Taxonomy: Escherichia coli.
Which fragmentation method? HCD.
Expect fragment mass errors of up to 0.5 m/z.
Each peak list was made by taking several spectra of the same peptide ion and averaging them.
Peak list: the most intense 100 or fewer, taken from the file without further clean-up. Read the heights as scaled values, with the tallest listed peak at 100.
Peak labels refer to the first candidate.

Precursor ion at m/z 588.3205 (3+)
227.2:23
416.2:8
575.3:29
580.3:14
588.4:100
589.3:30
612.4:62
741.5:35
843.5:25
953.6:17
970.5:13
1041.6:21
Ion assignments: 612.4: y6, 741.5: y7, 970.5: y9, 1041.6: y10, 227.2: b2, 575.3: b5, 953.6: y9-17
Best match: LLSNFFAQTEAL[Label:13C(6)]AFGK (0.90)
Elemental formula: C77[13C]6H125N19O23
Share of listed intensity explained: 53%
Source protein: Glucose-6-phosphate isomerase (pgi, P0A6T1)
Organism: Escherichia coli
Stretches of unproven order: S3-F5, Q8-T9, A11-K16